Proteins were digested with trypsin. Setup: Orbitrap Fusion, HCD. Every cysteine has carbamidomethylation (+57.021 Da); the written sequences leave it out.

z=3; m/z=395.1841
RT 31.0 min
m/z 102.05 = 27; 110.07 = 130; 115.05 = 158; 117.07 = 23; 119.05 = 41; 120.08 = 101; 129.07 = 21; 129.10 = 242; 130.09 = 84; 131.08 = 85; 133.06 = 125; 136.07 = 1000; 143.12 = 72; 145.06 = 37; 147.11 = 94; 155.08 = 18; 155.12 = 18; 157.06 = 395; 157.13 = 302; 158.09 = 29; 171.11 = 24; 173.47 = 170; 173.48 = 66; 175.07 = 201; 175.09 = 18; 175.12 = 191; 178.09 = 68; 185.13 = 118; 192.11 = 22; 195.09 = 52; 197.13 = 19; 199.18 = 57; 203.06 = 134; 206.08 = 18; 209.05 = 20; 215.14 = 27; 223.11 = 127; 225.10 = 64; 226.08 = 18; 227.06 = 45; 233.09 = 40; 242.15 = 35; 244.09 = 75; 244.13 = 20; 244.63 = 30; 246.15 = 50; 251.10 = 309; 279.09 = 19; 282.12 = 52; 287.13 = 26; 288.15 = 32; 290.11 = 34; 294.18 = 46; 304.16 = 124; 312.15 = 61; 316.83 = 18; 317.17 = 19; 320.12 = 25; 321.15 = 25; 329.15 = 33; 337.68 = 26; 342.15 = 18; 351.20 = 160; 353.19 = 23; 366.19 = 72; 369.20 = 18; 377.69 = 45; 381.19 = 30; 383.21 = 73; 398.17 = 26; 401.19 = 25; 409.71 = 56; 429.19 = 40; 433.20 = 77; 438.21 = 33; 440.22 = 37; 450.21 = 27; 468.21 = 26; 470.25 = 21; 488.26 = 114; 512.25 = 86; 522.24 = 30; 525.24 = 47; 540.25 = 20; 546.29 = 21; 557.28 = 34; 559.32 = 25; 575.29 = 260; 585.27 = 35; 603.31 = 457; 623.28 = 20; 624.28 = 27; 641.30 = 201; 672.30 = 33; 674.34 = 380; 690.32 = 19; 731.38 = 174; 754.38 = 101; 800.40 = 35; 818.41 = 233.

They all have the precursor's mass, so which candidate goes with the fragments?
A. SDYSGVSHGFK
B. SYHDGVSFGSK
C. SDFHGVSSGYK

The answer is A. Matching the b and y ions to the spectrum gives 13 for A, 2 for B and 2 for C.

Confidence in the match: confident, 99%
Ions assigned:
- 110.07: imm(H)
- 120.08: imm(F)
- 129.10: y1-18
- 130.09: y1-17
- 136.07: imm(Y)
- 147.11: y1
- 175.07: a2
- 203.06: b2
- 244.13: int SGV
- 244.63: y4^2
- 282.12: int SHG
- 288.15: y5^2
- 294.18: y2
- 337.68: y6^2
- 342.15: int HGF
- 351.20: y3
- 366.19: y7^2
- 381.19: int GVSH
- 401.19: y8-17^2
- 409.71: y8^2
- 429.19: int SHGF
- 470.25: y4-18
- 488.26: y4
- 557.28: y5-18
- 575.29: y5
- 731.38: y7
- 800.40: y8-18
- 818.41: y8
Further peaks fit a co-eluting peptide: DQALIEEHAR [z=3] - y1 175.12, b2 244.09, y2 246.15, y3 383.21, y4 512.25, y5 641.30, y6 754.38